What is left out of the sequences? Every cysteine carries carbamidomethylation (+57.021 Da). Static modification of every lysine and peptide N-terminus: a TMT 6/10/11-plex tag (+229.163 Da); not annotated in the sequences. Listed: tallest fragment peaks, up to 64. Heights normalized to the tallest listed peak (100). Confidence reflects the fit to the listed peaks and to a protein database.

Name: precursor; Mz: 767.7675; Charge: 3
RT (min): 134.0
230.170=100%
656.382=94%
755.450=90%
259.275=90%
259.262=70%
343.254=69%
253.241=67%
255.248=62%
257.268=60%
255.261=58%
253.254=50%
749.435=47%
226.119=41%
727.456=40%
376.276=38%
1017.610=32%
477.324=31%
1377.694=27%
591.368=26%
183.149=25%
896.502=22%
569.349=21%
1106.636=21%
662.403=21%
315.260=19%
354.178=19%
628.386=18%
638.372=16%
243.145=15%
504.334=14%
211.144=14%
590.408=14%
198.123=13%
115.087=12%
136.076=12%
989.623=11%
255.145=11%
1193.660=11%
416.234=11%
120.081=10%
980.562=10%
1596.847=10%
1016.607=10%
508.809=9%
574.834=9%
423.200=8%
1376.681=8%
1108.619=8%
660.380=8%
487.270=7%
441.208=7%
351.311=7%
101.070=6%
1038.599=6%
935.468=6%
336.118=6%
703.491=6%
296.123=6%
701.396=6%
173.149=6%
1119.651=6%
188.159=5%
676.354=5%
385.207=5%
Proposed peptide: LPESVPQQSPLFSASQK 0.99
PTMs: only the fixed ones | Calculated monoisotopic mass: 2300.2782 Da | Precursor mass error: +1.1 ppm | Share of listed intensity explained: 45% | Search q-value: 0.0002 | Source protein: Vitellogenin (MGAL_10B083961, A0A8B6F3S5) | Stretches of unproven order: P2-E3, P6-Q7, P10-L11
Peak identities:
Imm-Q	101.070
Imm-F	120.081
intact tag	230.170
a1	315.260
b1	343.254
int(PQQ)	354.178
y1	376.276
int(PQQS)	441.208
y2	504.334
b3	569.349
y3	591.368
a4	628.386
b4-H2O	638.372
b4	656.382
y4	662.403
a5	727.456
y5	749.435
b5	755.450
y6	896.502
b7	980.562
y8	1106.636
b8	1108.619

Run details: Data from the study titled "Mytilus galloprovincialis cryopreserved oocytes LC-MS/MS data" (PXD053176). The analysed material came from Mytilus galloprovincialis. Conditions of this sample: material: oocytes; multiplexed conditions: seawater control, DMSO 1.5 M, ethylene glycol 1.5 M, each cryoprotectant with flash freezing or monitored slow freezing; fraction: 6. Proteins were digested with trypsin. Tandem mass spectra were obtained on LTQ Orbitrap Elite.